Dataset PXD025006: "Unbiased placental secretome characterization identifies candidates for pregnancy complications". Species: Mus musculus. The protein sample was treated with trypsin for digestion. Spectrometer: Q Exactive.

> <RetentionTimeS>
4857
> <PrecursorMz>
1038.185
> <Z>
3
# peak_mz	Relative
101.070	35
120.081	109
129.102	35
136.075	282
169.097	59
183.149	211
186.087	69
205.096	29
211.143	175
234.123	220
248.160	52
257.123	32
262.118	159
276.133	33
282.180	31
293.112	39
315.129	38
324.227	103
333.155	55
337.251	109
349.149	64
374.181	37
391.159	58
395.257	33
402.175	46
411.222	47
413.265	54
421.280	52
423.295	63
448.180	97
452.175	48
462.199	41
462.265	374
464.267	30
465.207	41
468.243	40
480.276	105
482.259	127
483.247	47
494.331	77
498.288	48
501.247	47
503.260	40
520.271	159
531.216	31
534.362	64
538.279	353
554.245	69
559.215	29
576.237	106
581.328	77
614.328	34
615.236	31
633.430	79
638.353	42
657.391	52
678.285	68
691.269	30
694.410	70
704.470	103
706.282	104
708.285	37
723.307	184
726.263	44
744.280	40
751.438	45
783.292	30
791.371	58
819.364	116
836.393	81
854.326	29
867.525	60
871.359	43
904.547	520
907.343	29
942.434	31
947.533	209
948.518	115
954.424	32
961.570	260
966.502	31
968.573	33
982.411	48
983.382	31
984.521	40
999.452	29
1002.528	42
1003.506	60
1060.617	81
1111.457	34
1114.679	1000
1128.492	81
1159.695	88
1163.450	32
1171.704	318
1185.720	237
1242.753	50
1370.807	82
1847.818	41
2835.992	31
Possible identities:
1. (+57.02)-GFADQFLYEYSSNYGQAPLPLLVAYTK (prob. 0.45)
2. GFAD(+57.02)QFLYEYSSNYGQAPLPLLVAYTK (prob. 0.10)
The fragments leave the site open.
Assignments under the best match: 1114.679 (y10), 904.547 (y8), 136.075 (immonium Y), 1185.720 (y11), 234.123 (a2), 183.149 (int PL-28), 723.307 (b6), 211.143 (int PL), 262.118 (b2), 482.259 (y4), 819.364 (b7-17), 120.081 (immonium F), 576.237 (b5), 706.282 (b6-17), 324.227 (int LPL), 448.180 (b4), 1370.807 (y13), 836.393 (b7), 1128.492 (b9), 633.430 (int PLPLLV), 581.328 (y5), 494.331 (int PLLVA), 694.410 (y6), 186.087 (int GQ), 534.362 (int PLPLL), 349.149 (int YGQ), 423.295 (int PLLV), 169.097 (int AP), 391.159 (int DQF), 333.155 (b3), 657.391 (y12^2+), 248.160 (y2), 421.280 (int PLPL), 452.175 (int YSSN), 411.222 (y3), 462.199 (int FADQ), 293.112 (int YE), 315.129 (int ADQ), 129.102 (y1-18), 101.070 (immonium Q), 276.133 (int QF), 257.123 (int GQA), 282.180 (int APL), 559.215 (b5-17), 999.452 (b8)